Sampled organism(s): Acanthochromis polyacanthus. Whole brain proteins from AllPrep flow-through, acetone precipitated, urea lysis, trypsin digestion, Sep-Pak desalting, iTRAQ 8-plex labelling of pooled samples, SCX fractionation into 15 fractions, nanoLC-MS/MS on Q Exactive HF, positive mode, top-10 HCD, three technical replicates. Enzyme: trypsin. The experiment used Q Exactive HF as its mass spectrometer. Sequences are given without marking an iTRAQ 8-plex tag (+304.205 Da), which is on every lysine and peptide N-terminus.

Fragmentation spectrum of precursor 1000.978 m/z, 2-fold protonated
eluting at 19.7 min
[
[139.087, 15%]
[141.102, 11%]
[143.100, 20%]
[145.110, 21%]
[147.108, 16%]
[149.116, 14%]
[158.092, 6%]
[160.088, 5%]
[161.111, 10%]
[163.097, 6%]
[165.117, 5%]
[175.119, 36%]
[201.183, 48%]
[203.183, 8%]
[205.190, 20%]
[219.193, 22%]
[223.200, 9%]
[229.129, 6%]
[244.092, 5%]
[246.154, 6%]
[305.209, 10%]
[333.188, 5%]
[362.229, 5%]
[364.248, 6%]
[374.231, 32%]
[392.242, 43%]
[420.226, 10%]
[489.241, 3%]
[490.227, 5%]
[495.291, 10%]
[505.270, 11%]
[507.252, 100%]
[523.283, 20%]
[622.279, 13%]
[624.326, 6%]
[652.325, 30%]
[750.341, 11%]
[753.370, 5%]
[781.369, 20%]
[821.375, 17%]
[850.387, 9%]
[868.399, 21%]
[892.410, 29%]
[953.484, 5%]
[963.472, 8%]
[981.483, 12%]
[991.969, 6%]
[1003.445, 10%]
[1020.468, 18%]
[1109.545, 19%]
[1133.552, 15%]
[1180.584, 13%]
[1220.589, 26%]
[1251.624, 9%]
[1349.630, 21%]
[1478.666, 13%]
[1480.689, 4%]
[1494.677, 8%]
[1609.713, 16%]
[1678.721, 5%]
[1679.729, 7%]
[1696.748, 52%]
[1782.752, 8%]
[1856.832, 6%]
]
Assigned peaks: 175.119 [y1+ +R]; 246.154 [y2+ +A]; 333.188 [y3+ +S]; 420.226 [y4+ +S]; 507.252 [y5+ +S]; 622.279 [y6+ +D]; 750.341 [y7+ +Q]; 821.375 [y8+ +A]; 892.410 [y9+ +A]; 1020.468 [y10+ +Q]; 1133.552 [y11+ +L]; 1220.589 [y12+ +S]; 1349.630 [y13+ +E]; 1478.666 [y14+ +E]; 1609.713 [y15+ +M]; 392.242 [b1+ +S]; 523.283 [b2+ +M]; 652.325 [b3+ +E]; 781.369 [b4+ +E]; 868.399 [b5+ +S]; 981.483 [b6+ +L]; 1109.545 [b7+ +Q]; 1180.584 [b8+ +A]; 1251.624 [b9+ +A]; 158.092 [y1-NH3+]; 229.129 [y2-NH3+]; 489.241 [y5-H2O+]; 490.227 [y5-NH3+]; 1003.445 [y10-NH3+]; 505.270 [b2-H2O+]; 850.387 [b5-H2O+]; 963.472 [b6-H2O+]; 364.248 [a1+]; 495.291 [a2+]; 624.326 [a3+]; 753.370 [a4+]; 991.969 [precursor-H2O++]; 244.092 [int QD]
ID: SMEESLQAAQDSSSAR, probability 0.99
Mods: only the fixed ones
Cleavages seen: 15 of 15
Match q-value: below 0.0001
Neutral mass: 1999.941 Da